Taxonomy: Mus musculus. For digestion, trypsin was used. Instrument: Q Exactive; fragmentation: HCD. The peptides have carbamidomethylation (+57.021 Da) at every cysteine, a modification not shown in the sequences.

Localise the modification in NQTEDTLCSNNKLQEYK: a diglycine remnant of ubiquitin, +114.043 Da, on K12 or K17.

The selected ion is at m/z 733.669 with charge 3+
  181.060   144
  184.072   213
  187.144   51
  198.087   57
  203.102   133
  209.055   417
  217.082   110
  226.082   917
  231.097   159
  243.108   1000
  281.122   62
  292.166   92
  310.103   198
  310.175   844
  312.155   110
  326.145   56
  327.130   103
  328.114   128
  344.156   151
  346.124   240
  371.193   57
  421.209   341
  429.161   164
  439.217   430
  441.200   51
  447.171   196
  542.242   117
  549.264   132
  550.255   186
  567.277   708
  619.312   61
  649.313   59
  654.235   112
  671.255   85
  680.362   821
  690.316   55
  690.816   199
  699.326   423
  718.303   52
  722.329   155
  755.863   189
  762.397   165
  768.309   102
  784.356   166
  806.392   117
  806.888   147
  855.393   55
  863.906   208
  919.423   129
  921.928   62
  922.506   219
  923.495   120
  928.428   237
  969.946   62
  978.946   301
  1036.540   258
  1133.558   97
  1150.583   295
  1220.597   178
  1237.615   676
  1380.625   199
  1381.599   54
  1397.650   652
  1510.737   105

y2 at 310.175, y3 at 439.217 and y5 at 680.362 will fit K12 but will not fit K17. The modification sits at K12, so the peptide is NQTEDTLCSNNK(gg)LQEYK.

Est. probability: 99%
Peak assignments: int. TE-CO = 203.102; int. DT = 217.082; b2-NH3 = 226.082; int. TE = 231.097; b2 = 243.108; y2-H2O = 292.166; y2 = 310.175; b3-H2O = 326.145; b3-NH3 = 327.130; int. TED-H2O = 328.114; b3 = 344.156; int. TED = 346.124; int. LQE = 371.193; y3-H2O = 421.209; y3 = 439.217; int. TEDT = 447.171; y4-H2O = 549.264; y4-NH3 = 550.255; y4 = 567.277; y9++ = 619.312; y5 = 680.362; y10-H2O++ = 690.316; y10-NH3++ = 690.816; y10++ = 699.326; y11++ = 755.863; y12++ = 806.392; y12++ isotope = 806.888; y13-NH3++ = 855.393; y13++ = 863.906; y14-H2O++ = 919.423; y6 = 922.506; y14++ = 928.428; y15-H2O++ = 969.946; y15++ = 978.946; y7 = 1036.540; y8-NH3 = 1133.558; y8 = 1150.583; y9-NH3 = 1220.597; y9 = 1237.615; y10-NH3 = 1380.625; y10 = 1397.650; y11 = 1510.737